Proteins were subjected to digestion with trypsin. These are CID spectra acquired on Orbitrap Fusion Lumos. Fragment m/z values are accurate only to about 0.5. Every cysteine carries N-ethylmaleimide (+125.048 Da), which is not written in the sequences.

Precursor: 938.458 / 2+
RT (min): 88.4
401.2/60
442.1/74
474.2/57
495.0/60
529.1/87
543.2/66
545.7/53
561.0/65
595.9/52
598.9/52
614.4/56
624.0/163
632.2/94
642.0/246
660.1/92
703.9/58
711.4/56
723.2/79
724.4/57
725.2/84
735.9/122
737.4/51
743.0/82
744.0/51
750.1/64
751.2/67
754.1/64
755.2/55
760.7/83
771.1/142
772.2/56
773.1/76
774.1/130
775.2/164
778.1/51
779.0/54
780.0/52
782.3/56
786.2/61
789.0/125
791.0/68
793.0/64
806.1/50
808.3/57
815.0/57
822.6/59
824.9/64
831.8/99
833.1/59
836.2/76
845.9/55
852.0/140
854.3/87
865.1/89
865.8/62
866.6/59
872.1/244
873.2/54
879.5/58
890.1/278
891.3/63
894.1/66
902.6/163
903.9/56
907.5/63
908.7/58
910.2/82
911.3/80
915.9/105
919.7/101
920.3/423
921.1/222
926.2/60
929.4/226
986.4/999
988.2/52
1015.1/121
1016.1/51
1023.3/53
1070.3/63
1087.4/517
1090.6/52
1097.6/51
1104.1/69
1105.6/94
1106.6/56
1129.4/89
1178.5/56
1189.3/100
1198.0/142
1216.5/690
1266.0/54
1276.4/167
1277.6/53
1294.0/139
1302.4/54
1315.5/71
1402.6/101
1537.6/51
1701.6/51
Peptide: YYFSVETPDSTGQLLR
Match probability: 99%
PTMs: none | Monoisotopic mass: 1874.9050 Da | Residues whose order the peaks leave open: P8-D9, T11-G12
Fragment matches: 401.2 y3, 529.1 y4, 774.1 y7, 986.4 y9, 1087.4 y10, 1216.5 y11, 1315.5 y12, 1402.6 y13, 775.2 y14^2, 474.2 b3, 561.0 b4, 660.1 b5, 789.0 b6, 890.1 b7, 1189.3 b10, 1701.6 b15, 642.0 b5-18, 771.1 b6-18, 632.2 a5, 929.4 precursor-18^2, 772.2 b6-18 iso1, 891.3 b7 iso1